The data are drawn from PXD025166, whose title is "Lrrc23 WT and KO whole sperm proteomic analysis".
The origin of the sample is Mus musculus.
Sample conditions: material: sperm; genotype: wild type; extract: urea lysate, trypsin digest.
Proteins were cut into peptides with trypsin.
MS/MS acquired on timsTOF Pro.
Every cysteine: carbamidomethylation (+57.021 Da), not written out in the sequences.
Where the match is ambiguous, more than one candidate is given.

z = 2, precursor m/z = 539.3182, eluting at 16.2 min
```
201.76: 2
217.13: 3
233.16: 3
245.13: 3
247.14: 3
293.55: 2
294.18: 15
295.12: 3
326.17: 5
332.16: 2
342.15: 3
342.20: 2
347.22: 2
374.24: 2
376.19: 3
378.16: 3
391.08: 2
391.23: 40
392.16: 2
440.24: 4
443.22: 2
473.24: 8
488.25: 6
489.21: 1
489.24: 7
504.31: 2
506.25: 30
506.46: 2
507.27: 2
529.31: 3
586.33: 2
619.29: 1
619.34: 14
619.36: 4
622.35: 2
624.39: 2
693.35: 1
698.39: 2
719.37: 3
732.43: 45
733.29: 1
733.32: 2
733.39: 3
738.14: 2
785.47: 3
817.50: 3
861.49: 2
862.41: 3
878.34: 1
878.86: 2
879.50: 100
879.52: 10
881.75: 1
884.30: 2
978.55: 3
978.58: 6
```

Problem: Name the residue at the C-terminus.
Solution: Lysine, K.

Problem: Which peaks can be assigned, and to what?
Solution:
879.50 y7
732.43 y6
391.23 y3
506.25 y4
294.18 y2
619.34 y5
473.24 internal IDPF
489.24 y4-NH3
488.25 y4-H2O
326.17 internal IDP
440.24 y7++
217.13 internal PF-CO
978.55 y8
245.13 internal PF
861.49 y7-H2O
342.20 internal LID

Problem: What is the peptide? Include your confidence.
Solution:
1. VVFLIDPFK, 99%